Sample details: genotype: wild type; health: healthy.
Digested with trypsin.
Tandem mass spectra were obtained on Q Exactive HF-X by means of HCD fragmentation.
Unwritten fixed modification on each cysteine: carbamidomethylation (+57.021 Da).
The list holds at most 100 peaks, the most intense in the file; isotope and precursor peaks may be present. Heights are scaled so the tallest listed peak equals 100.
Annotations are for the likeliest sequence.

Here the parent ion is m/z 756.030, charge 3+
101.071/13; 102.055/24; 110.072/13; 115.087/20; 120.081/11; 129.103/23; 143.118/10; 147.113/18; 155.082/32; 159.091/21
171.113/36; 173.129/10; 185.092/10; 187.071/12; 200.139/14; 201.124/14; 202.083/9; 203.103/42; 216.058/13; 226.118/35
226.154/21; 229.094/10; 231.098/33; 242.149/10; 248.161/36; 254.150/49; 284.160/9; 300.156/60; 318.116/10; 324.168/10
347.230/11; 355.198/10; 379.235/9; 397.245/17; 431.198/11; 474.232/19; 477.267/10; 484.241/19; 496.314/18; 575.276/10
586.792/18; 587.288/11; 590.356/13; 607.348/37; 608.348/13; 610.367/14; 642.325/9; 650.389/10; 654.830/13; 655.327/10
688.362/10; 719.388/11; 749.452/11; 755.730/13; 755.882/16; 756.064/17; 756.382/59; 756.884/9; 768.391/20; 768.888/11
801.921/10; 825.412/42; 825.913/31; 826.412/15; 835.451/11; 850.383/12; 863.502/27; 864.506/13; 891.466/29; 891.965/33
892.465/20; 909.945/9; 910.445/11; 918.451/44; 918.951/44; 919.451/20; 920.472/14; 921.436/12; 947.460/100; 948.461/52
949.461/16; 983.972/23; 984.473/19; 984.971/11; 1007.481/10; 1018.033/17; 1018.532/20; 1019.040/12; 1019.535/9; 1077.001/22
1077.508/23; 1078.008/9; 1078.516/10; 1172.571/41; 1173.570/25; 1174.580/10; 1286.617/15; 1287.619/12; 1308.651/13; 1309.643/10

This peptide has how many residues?
A total of 19 residues.

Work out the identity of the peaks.
y1 +K = 147.113, y2 +T = 248.161, y3 +V = 347.230, y5 +PY = 607.348, y7 +KQ = 863.502, y11 = 1308.651, y11^2 = 654.830, y13^2 +NL = 768.391, y14^2 +N = 825.412, y15^2 +W = 918.451, y16^2 +M = 983.972, y18^2 +GE = 1077.001, b2 +LG = 171.113, b3 +E = 300.156, b4 +M = 431.198, y1-18 = 129.103, y15-17^2 = 909.945, a2 = 143.118, Q immonium = 101.071, E immonium = 102.055, W immonium = 159.091, y5 isotope = 608.348, y11^2 isotope = 655.327, y13^2 isotope = 768.888, y14^2 isotope = 825.913, y14^2 2nd isotope = 826.412, y7 isotope = 864.506, y15-17^2 isotope = 910.445, y15^2 isotope = 918.951, y15^2 2nd isotope = 919.451, y16^2 isotope = 984.473, y16^2 2nd isotope = 984.971, y18^2 isotope = 1077.508, y18^2 2nd isotope = 1078.008, y18^2 3rd isotope = 1078.516

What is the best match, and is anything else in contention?
LGEMWNNLSDNEKQPYVTK
ID confidence: 0.99
Apparently also in the isolation window: TEPGVPVSLVNPQPSSGHFSTK [z=3] - b2 = 231.098, b5 = 484.241, y9 = 947.460, y11 = 1172.571, y12 = 1286.617